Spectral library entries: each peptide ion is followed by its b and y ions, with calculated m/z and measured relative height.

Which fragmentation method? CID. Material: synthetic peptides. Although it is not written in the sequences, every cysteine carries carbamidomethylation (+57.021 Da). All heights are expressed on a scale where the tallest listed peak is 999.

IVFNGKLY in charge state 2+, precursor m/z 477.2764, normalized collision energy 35
182.081/60 [y1]
213.160/310 [b2]
295.165/30 [y2]
360.228/40 [b3]
371.200/100 [y6++]
420.734/10 [y7++]
594.325/90 [y5]
659.388/30 [b6]
741.393/999 [y6]
772.472/120 [b7]
840.461/30 [y7]

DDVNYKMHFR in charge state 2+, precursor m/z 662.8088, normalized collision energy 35
231.061/20 [b2]
322.187/100 [y2]
330.130/50 [b3]
359.694/30 [y5++]
441.226/50 [y6++]
444.173/80 [b4]
459.246/240 [y3]
498.248/180 [y7++]
502.219/10 [b8++]
547.782/999 [y8++]
575.753/20 [b9++]
590.287/450 [y4]
605.295/390 [y9++]
607.236/140 [b5]
718.382/340 [y5]
735.331/10 [b6]
866.371/80 [b7]
881.445/220 [y6]
995.488/160 [y7]
1003.430/60 [b8]
1094.556/10 [y8]
1150.499/60 [b9]

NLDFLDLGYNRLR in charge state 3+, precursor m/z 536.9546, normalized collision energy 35
228.134/60 [b2]
343.161/10 [b3]
446.262/30 [y7++]
503.775/50 [y8++]
560.317/40 [y9++]
633.851/80 [y10++]
691.365/999 [y11++]
747.907/30 [y12++]

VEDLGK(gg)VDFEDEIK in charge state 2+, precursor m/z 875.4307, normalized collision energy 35
260.197/30 [y2]
344.145/180 [b3]
389.239/50 [y3]
457.229/60 [b4]
504.266/120 [y4]
514.251/60 [b5]
559.280/20 [b9++]
618.809/50 [y9++]
633.309/140 [y5]
647.320/160 [y10++]
681.315/10 [b11++]
703.862/390 [y11++]
745.836/20 [b12++]
756.389/350 [b6]
761.375/450 [y12++]
780.377/420 [y6]
802.378/10 [b13++]
825.896/70 [y13++]
855.457/300 [b7]
895.404/819 [y7]
970.484/170 [b8]
994.473/999 [y8]
1117.552/70 [b9]
1236.611/180 [y9]
1246.595/70 [b10]
1293.632/569 [y10]
1361.622/70 [b11]
1406.716/70 [y11]
1490.665/90 [b12]
1521.743/60 [y12]
1603.749/100 [b13]

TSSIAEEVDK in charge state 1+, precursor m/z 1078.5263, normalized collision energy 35
361.208/130 [y3]
389.203/50 [b4]
460.240/10 [b5]
490.251/609 [y4]
589.283/100 [b6]
619.293/739 [y5]
690.330/999 [y6]
718.325/400 [b7]
803.415/380 [y7]
817.394/320 [b8]
890.447/789 [y8]
932.421/759 [b9]
977.479/120 [y9]

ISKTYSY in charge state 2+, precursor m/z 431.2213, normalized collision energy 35
182.081/290 [y1]
201.123/220 [b2]
215.637/10 [b4++]
269.113/160 [y2]
329.218/30 [b3]
331.163/20 [y5++]
340.684/20 [b6++]
533.224/40 [y4]
593.329/100 [b5]
661.319/739 [y5]
680.361/370 [b6]
748.351/999 [y6]

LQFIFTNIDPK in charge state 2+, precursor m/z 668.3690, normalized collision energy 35
242.150/250 [b2]
244.166/220 [y2]
359.193/110 [y3]
389.218/260 [b3]
472.277/30 [y4]
474.263/70 [y8++]
502.302/150 [b4]
547.798/20 [y9++]
586.320/90 [y5]
611.827/20 [y10++]
649.371/80 [b5]
687.367/150 [y6]
750.419/40 [b6]
834.436/539 [y7]
864.461/20 [b7]
947.520/310 [y8]
977.545/140 [b8]
1092.572/400 [b9]
1094.588/999 [y9]

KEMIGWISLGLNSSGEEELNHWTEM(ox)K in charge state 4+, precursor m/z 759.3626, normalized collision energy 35
251.638/10 [b4++]
258.145/20 [b2]
262.623/20 [y4++]
283.130/20 [y6+++]
294.148/10 [y2]
358.839/10 [y8+++]
373.189/30 [b6++]
389.185/30 [b3]
401.854/20 [y9+++]
423.191/20 [y3]
424.192/20 [y6++]
429.731/10 [b7++]
473.247/50 [b8++]
481.213/20 [y7++]
487.882/40 [y11+++]
502.269/60 [b4]
506.889/50 [y12+++]
524.238/30 [y4]
529.789/50 [b9++]
535.900/20 [y13+++]
537.755/40 [y8++]
558.299/60 [b10++]
559.291/50 [b5]
564.911/20 [y14+++]
602.277/90 [y9++]
602.925/50 [y15+++]
614.842/80 [b11++]
640.620/40 [y16+++]
659.627/110 [y17+++]
666.798/70 [y10++]
671.863/120 [b12++]
697.321/200 [y18+++]
710.318/80 [y5]
715.379/120 [b13++]
726.332/140 [y19+++]
731.319/230 [y11++]
745.370/360 [b6]
775.711/50 [b21+++]
787.406/90 [b15++]
803.346/200 [y13++]
826.053/70 [y21+++]
837.737/70 [b22+++]
845.060/70 [y22+++]
847.377/220 [y6]
851.927/80 [b16++]
858.454/150 [b7]
871.420/70 [b23+++]
882.755/100 [y23+++]
903.884/609 [y15++]
914.434/80 [b24+++]
916.448/60 [b17++]
926.435/80 [y24+++]
945.486/150 [b8]
960.426/270 [y16++]
961.420/80 [y7]
963.446/60 [b25+++]
969.449/50 [y25+++]
980.970/270 [b18++]
988.936/999 [y17++]
1037.512/70 [b19++]
1045.478/120 [y18++]
1058.570/70 [b9]
1074.504/40 [y8]
1088.994/130 [y19++]
1094.533/10 [b20++]
1115.592/80 [b10]
1145.536/30 [y20++]
1228.676/10 [b11]
1267.087/10 [y22++]
1342.719/20 [b12]

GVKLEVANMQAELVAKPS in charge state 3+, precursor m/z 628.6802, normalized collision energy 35
203.103/70 [y2]
331.198/40 [y3]
402.235/20 [y4]
501.303/30 [y5]
527.319/20 [b5]
535.787/10 [b10++]
537.287/10 [y10++]
571.305/60 [b11++]
594.308/100 [y11++]
614.387/20 [y6]
692.369/20 [b13++]
741.903/70 [b14++]
743.430/20 [y7]
777.421/200 [b15++]
811.467/10 [b8]
814.467/20 [y8]
841.469/999 [b16++]
889.995/40 [b17++]
942.525/10 [y9]

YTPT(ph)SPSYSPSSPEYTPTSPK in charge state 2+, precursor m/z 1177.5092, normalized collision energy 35
362.171/30 [b3]
529.298/240 [y5]
553.772/10 [y10++]
597.288/10 [y11++]
630.346/120 [y6]
645.814/10 [y12++]
689.330/10 [y13++]
727.270/20 [b6]
770.862/10 [y14++]
793.409/60 [y7]
814.302/20 [b7]
862.904/160 [y16++]
906.420/140 [y17++]
922.452/50 [y8]
977.365/40 [b8]
996.927/150 [y18++]
1019.504/370 [y9]
1045.454/30 [y19++]
1064.397/140 [b9]
1095.978/20 [y20++]
1106.536/160 [y10]
1161.450/110 [b10]
1193.568/160 [y11]
1248.482/10 [b11]
1290.621/999 [y12]
1377.653/789 [y13]
1540.717/110 [y14]
1561.609/20 [b14]
1627.749/90 [y15]
1724.673/779 [b15]
1811.833/120 [y17]
1825.720/50 [b16]

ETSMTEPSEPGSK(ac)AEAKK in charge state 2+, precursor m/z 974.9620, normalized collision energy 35
346.245/20 [y3]
449.170/10 [b4]
475.287/20 [y4]
543.793/20 [y10++]
546.325/40 [y5]
550.218/20 [b5]
635.836/80 [y12++]
679.260/40 [b6]
700.357/30 [y13++]
716.430/20 [y6]
750.881/80 [y14++]
803.462/10 [y7]
816.401/50 [y15++]
860.484/160 [y8]
901.909/10 [b17++]
910.441/60 [y17++]
957.536/969 [y9]
992.388/40 [b9]
1086.579/40 [y10]
1173.611/40 [y11]
1270.664/999 [y12]
1399.706/100 [y13]
1474.637/10 [b14]
1500.754/50 [y14]
1603.679/10 [b15]

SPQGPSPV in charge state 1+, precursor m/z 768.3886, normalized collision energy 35
215.139/125 [y2]
302.171/125 [y3]
313.151/187 [b3]
370.172/270 [b4]
399.224/385 [y4]
456.245/853 [y5]
467.225/94 [b5]
554.257/791 [b6]
584.304/999 [y6]
651.310/166 [b7]
681.357/375 [y7]